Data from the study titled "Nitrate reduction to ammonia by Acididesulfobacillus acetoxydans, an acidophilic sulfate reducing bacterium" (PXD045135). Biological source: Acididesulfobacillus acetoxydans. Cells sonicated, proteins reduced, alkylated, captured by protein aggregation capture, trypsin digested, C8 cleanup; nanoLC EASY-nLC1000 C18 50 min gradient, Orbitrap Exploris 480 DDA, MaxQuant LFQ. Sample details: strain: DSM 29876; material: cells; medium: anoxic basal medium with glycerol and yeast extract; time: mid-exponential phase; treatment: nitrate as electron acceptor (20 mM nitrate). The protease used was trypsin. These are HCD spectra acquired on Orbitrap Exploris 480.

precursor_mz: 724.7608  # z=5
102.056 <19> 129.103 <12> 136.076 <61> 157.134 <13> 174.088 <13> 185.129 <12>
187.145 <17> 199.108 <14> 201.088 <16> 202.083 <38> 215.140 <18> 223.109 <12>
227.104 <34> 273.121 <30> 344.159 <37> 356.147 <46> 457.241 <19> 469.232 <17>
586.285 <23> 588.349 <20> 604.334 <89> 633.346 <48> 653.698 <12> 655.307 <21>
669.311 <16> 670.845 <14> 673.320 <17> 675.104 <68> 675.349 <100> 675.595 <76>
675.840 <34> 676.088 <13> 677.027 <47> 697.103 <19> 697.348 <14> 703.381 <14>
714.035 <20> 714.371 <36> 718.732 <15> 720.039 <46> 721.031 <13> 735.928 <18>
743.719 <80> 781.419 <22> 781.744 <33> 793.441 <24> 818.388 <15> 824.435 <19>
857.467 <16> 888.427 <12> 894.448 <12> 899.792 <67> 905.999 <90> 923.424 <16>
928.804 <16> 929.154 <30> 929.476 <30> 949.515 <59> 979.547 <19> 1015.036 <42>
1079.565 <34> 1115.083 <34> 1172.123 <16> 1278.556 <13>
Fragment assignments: y5 = 588.349 | y6 = 703.381 | y13²⁺ = 735.928 | y14²⁺ = 793.441 | y15²⁺ = 857.467 | y16²⁺ = 905.999 | y16³⁺ = 604.334 | y17²⁺ = 949.515 | y17³⁺ = 633.346 | y18²⁺ = 1015.036 | y18³⁺ = 677.027 | y19²⁺ = 1079.565 | y19³⁺ = 720.039 | y20²⁺ = 1115.083 | y20³⁺ = 743.719 | y21³⁺ = 781.419 | y22³⁺ = 824.435 | y24³⁺ = 899.792 | y25³⁺ = 928.804 | b2 = 202.083 | b3 = 273.121 | b4 = 344.159 | b5 = 457.241 | b6 = 586.285 | b7 = 673.320 | b9 = 923.424 | b12 = 1278.556 | y1-H2O = 129.103 | b7-H2O = 655.307 | a2 = 174.088 | internal AL-CO = 157.134 | internal AL = 185.129 | internal PE-CO = 199.108 | internal AE = 201.088 | internal PE = 227.104 | internal PEE = 356.147 | internal PEEL = 469.232 | internal PEELAE = 669.311 | E immonium = 102.056 | Y immonium = 136.076
ID: NSAALESYSPEELAEMSPQDAERLGIKDGERVK (99%)
Elemental formula: C152H247N43O57S | Matched intensity: 66% | Bond coverage: 20 of 32 | Taxon: Acididesulfobacillus acetoxydans | Neutral mass: 3618.768 Da